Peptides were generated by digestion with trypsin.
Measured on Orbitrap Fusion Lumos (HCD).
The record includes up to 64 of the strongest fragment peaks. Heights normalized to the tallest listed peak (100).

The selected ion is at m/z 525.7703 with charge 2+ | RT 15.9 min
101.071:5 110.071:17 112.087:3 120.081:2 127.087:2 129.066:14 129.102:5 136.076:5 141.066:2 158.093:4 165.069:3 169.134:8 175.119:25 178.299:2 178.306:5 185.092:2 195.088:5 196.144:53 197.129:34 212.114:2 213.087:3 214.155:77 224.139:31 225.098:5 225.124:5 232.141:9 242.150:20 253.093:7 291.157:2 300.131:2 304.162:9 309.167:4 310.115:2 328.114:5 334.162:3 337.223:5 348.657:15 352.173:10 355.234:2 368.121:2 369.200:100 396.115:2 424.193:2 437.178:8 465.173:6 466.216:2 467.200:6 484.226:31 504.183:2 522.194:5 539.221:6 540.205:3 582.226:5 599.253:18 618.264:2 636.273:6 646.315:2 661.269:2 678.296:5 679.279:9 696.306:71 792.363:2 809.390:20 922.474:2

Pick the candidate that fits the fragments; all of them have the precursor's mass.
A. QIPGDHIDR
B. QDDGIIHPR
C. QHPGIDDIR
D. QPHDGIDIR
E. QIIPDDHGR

Choice E, QIIPDDHGR.

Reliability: 0.99
Fragment ions: a1 = 101.071; immonium H = 110.071; immonium R-NH3 = 112.087; y1-NH3 = 158.093; y1 = 175.119; int. PD-CO = 185.092; int. HG = 195.088; int. PD = 213.087; a2 = 214.155; b2-H2O = 224.139; int. DH-CO = 225.098; b2-NH3 = 225.124; y2 = 232.141; b2 = 242.150; int. DH = 253.093; y5 2+ = 300.131; int. DHG = 310.115; int. PDD = 328.114; b3-H2O = 337.223; y6 2+ = 348.657; y3-NH3 = 352.173; b3 = 355.234; int. DDH = 368.121; y3 = 369.200; int. PDDH = 465.173; y4-H2O = 466.216; y4-NH3 = 467.200; y4 = 484.226; int. PDDHG = 522.194; y5-NH3 = 582.226; y5 = 599.253; y6-H2O = 678.296; y6-NH3 = 679.279; y6 = 696.306; y7-NH3 = 792.363; y7 = 809.390; y8 = 922.474